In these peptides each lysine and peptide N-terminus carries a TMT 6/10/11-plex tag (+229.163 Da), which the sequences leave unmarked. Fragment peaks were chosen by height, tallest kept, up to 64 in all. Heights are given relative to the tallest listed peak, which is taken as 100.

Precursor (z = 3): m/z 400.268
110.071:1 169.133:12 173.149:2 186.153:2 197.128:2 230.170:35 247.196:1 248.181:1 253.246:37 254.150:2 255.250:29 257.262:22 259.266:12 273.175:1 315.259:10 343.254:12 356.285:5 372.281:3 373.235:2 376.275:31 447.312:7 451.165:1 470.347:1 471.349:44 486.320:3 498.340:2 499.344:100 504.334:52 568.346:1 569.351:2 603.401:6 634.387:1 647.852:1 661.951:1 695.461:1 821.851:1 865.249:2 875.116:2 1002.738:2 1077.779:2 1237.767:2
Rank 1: IGVPVGAK
Confidence: confident, 99%
Alternative assignments: none found
PTMs: only the fixed ones
Molecular formula: C50[13C]8H101N11[15N]2O13
Theoretical neutral mass: 1197.7851 Da
Backbone bonds with an ion: 6 of 7
Observed mass: 1197.782 Da
Ion assignments: 169.13 (internal-VP-CO) | 197.13 (internal-VP) | 230.17 (tag ion) | 254.15 (internal-GVP) | 315.26 (a1) | 343.25 (b1) | 372.28 (a2) | 376.28 (y1) | 447.31 (y2) | 471.35 (a3) | 486.32 (y3-H2O) | 499.34 (b3) | 504.33 (y3) | 603.40 (y4) | 695.46 (b5)

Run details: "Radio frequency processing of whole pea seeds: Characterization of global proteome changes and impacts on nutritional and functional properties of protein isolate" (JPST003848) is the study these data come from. The sample is from Lathyrus oleraceus subsp. oleraceus. Sample conditions: material: seed protein isolate. Proteins were digested with trypsin. Run on Q Exactive.